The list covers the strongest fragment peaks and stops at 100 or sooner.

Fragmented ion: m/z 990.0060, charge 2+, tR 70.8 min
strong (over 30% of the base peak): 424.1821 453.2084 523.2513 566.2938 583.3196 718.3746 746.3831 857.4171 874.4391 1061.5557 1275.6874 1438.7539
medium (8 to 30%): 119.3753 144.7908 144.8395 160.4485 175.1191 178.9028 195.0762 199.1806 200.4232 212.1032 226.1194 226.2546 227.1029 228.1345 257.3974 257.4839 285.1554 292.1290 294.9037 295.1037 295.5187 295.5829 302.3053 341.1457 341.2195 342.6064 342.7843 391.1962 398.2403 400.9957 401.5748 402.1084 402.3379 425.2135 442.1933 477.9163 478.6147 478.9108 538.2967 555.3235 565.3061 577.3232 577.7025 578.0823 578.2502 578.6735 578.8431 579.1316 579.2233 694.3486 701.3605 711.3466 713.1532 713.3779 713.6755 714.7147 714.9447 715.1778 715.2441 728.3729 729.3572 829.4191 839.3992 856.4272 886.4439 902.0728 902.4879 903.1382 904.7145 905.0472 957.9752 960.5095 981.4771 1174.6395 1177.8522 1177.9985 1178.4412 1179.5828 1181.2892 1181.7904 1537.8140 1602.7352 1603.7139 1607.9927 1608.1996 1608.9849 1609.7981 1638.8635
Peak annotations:
175.1191  y1 +R
718.3746  y6
960.5095  y7 +K[+114.0429]
1061.5557  y8 +T
1174.6395  y9 +I
1275.6874  y10 +T
1438.7539  y11 +Y
1537.8140  y12 +V
1638.8635  y13 +T
212.1032  b2 +NP
341.1457  b3 +E
442.1933  b4 +T
195.0762  b2-NH3
424.1821  b4-H2O
523.2513  b5-H2O
Candidate sequences:
1. NPETVYTITK[+114.0429]SEDVIR (99%)
Modified residues: a diglycine remnant of ubiquitin on K10
Chemical formula: C85H139N23O31
Explained intensity: 27%
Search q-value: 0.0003
Protein's organism: Phaffia rhodozyma
Stretches of unproven order: N1-P2, S11-I15

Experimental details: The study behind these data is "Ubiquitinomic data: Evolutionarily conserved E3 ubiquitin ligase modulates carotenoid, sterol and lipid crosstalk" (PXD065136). Taxon: Phaffia rhodozyma. Conditions of this sample: strain: CBS 6938; genotype: wild type; material: cells; time: 12 h culture; extract: K-ε-GG ubiquitin remnant peptide enrichment. Proteolysis: trypsin. MS/MS on Q Exactive HF-X, fragmentation by HCD.